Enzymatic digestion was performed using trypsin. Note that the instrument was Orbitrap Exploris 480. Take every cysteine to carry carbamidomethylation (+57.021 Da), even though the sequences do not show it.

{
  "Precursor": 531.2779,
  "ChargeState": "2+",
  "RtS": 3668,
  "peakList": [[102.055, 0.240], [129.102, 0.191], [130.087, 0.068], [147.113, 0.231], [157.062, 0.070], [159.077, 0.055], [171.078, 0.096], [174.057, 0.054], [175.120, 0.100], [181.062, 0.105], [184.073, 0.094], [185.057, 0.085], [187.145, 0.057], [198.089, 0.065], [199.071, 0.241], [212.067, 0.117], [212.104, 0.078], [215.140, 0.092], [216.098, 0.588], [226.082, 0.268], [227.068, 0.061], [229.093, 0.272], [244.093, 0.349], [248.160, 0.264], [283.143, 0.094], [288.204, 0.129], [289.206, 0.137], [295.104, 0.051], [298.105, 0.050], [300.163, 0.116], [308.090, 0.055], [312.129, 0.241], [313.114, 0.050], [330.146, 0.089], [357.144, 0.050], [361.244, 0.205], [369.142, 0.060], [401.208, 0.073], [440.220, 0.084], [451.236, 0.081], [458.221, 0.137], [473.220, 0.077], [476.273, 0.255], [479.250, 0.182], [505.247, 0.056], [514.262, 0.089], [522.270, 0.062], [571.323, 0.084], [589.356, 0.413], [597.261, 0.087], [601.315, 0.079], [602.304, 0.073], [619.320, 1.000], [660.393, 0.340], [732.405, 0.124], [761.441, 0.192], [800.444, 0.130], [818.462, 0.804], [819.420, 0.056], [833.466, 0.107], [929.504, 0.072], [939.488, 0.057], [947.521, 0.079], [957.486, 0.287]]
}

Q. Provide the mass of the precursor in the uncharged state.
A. The neutral mass is 1060.541 Da, from (m/z − 1.00728) × 2.

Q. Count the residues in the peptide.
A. It has 10 residues.

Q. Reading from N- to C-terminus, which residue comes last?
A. The residue is lysine (K).

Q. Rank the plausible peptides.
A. NEGTALDITK (confidence 0.99)

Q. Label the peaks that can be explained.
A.
ion	m/z
immonium E	102.055
y1-H2O	129.102
y1-NH3	130.087
y1	147.113
int(GT)	159.077
int(IT-CO)	187.145
int(IT)	215.140
a2	216.098
b2-H2O	226.082
b2-NH3	227.068
b2	244.093
y2	248.160
y3	361.244
y4	476.273
precursor-H2O++	522.270
y5	589.356
y6	660.393
y7	761.441
y8-H2O	800.444
y8	818.462

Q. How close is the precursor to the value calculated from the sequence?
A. The m/z calculates to 531.2773, so the error is +1.1 ppm.